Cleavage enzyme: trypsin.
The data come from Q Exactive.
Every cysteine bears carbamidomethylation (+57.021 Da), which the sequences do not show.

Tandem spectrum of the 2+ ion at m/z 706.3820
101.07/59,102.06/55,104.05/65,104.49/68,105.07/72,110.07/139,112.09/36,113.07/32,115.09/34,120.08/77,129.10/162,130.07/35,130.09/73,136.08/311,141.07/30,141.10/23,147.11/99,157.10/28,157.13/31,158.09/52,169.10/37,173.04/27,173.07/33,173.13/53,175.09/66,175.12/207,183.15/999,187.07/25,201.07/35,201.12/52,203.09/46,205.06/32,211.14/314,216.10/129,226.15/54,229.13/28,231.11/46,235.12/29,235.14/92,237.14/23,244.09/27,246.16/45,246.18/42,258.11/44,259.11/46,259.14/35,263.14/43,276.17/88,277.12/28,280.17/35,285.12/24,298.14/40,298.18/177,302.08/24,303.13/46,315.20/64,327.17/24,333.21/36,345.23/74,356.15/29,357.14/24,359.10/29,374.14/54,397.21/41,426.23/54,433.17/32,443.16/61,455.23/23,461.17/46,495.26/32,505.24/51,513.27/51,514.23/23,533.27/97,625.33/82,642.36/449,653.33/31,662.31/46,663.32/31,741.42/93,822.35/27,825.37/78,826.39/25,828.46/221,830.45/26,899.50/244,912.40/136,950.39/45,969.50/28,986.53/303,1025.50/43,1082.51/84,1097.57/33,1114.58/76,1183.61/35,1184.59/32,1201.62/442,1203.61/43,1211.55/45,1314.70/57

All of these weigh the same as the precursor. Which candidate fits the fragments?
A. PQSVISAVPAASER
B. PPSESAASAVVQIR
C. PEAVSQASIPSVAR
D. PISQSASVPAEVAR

It's D: PISQSASVPAEVAR.

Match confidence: 99%
Fragment annotation:
175.12	y1
246.16	y2
345.23	y3
642.36	y6
741.42	y7
828.46	y8
899.50	y9
986.53	y10
1114.58	y11
1201.62	y12
1314.70	y13
211.14	b2
298.18	b3
426.23	b4
513.27	b5
158.09	y1-NH3
229.13	y2-NH3
625.33	y6-NH3
969.50	y10-NH3
1097.57	y11-NH3
1183.61	y12-H2O
1184.59	y12-NH3
280.17	b3-H2O
495.26	b5-H2O
653.33	b7-H2O
183.15	a2
141.10	int. PA-CO
169.10	int. PA
173.13	int. IS-CO
201.12	int. IS
216.10	int. SQ
285.12	int. SQS-H2O
298.14	int. PAE
303.13	int. SQS
397.21	int. VPAE
101.07	Q immonium
102.06	E immonium
112.09	R-NH3 immonium